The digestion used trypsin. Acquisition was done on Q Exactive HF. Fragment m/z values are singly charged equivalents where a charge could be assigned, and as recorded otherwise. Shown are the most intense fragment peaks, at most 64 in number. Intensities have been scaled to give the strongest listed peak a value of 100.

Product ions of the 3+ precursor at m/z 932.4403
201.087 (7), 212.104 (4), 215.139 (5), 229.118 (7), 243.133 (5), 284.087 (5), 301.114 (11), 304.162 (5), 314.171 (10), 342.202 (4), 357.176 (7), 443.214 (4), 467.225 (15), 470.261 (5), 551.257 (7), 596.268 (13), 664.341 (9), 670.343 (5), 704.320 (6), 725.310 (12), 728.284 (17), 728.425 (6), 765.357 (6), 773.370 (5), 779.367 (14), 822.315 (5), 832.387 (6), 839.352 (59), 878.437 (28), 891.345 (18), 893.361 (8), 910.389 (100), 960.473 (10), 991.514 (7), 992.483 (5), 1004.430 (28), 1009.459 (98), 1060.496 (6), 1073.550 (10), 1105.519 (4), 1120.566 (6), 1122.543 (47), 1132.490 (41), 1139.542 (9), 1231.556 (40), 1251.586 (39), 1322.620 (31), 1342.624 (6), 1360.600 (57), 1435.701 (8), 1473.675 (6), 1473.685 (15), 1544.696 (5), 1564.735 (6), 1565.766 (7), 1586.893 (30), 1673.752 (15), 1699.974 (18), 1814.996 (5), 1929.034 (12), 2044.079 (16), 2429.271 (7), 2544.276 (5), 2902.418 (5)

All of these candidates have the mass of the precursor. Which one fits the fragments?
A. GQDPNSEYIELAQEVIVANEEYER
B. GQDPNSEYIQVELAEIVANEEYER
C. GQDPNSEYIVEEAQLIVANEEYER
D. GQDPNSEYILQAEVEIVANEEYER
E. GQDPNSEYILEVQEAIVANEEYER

B
Matched b and y ions stand at 13 for A, 21 for B, 13 for C, 15 for D and 15 for E.

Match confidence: 0.99
Peaks accounted for: 910.389: y7 | 1009.459: y8 | 839.352: y6 | 1360.600: b12 | 1122.543: y9 | 1132.490: b10 | 1231.556: b11 | 1251.586: y10 | 1322.620: y11 | 1004.430: b9 | 891.345: b8 | 728.284: b7 | 1473.685: b13 | 467.225: y3 | 1673.752: b15 | 596.268: y4 | 725.310: y5 | 301.114: b3 | 314.171: int(ELA) | 893.361: y7-NH3 | 1435.701: y12 | 229.118: int(VE) | 201.087: int(AE) | 357.176: int(QVE) | 1564.735: y13 | 704.320: int(PNSEYI) | 243.133: int(EL) | 284.087: b3-NH3 | 304.162: y2 | 470.261: int(IQVE) | 215.139: int(EL-CO) | 443.214: int(ELAE) | 1105.519: y9-NH3 | 212.104: int(PN) | 342.202: int(VEL)